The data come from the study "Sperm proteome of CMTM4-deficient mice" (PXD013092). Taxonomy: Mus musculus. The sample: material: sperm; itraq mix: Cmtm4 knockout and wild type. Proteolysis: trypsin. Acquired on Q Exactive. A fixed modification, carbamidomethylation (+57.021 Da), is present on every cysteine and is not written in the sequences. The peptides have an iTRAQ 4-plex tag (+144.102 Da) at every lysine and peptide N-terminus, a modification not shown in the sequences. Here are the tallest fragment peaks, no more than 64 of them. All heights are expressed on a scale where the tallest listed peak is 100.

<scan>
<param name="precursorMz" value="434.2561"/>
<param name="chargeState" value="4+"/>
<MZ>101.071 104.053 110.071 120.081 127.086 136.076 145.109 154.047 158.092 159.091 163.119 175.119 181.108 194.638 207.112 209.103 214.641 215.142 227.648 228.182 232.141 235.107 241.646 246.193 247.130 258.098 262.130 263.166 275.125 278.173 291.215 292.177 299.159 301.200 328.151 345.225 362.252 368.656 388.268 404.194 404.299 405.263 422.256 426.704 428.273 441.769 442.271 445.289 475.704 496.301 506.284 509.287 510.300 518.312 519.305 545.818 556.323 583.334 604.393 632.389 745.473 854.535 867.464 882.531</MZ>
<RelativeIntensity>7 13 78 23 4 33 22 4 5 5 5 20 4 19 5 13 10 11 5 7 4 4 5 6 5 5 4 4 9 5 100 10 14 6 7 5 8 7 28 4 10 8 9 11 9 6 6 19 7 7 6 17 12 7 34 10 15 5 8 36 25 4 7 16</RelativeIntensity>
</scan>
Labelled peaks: 101.071 -> imm Q; 110.071 -> imm H; 120.081 -> imm F; 145.109 -> whole tag; 181.108 -> internal HA-CO; 194.638 -> y2^2; 209.103 -> internal HA; 247.130 -> internal HH-CO; 275.125 -> internal HH; 291.215 -> y1; 292.177 -> b1; 388.268 -> y2; 405.263 -> b2; 441.769 -> b6^2; 442.271 -> b6^2 isotope; 445.289 -> y3; 510.300 -> b7^2; 519.305 -> b3; 545.818 -> b8^2; 556.323 -> y4-NH3; 604.393 -> a4; 632.389 -> b4; 745.473 -> b5; 854.535 -> a6; 882.531 -> b6
Rank 1: FLNLIHHAAQGPK
How sure: confident
Other candidates: none found
Chemical formula: C75[13C]6H128N22[15N]2O18 | Precursor error: -1.6 ppm | Bond coverage: 11 of 12 | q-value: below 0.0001 | From protein: Cilia- and flagella-associated protein 144 (Cfap144, Q5NC57) | Measured neutral mass: 1732.995 Da | Stretches of unproven order: A9-Q10